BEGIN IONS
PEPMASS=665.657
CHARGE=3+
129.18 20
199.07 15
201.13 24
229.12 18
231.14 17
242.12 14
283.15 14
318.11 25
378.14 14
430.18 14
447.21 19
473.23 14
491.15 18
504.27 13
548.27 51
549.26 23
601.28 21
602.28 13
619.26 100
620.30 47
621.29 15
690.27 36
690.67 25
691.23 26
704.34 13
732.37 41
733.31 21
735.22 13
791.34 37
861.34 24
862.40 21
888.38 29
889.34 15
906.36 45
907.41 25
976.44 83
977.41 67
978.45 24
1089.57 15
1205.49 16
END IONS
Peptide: KIFDDLEDIDTAATEGNK, probability 99%
Molecular formula: C85H135N21O34
Monoisotopic mass: 1993.9480 Da
Intensity explained: 61%
Bond coverage: 11 of 17
From protein: Photosystem II protein PsbQ (Tery_1794, Q114M1)
Order not fixed by the main ion series: K1-I2, F3-D4, D5-L6, G16-K18
Fragment matches:
| m/z | ion |
|---|---|
| 619.26 | y6 or b5 |
| 976.44 | b8 |
| 548.27 | y5 |
| 906.36 | y9 |
| 732.37 | b6 |
| 791.34 | y8 |
| 690.27 | y7 |
| 888.38 | y9-H2O |
| 907.41 | y9 iso1 |
| 318.11 | y3 |
| 861.34 | b7 |
| 549.26 | y5 iso1 |
| 733.31 | b6 iso1 |
| 601.28 | b5-H2O or y6-H2O |
| 447.21 | y4 |
| 1089.57 | b9 |
| 889.34 | y9-H2O iso1 |
| 242.12 | b2 |
| 430.18 | y4-NH3 |
| 504.27 | b4 |
| 704.34 | a6 |

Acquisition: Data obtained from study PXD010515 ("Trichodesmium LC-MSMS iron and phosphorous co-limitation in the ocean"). The sample was prepared from Trichodesmium erythraeum IMS101. The protease here was trypsin. Spectrometer: Orbitrap Fusion. MS2 resolution: low (0.5 m/z tolerance).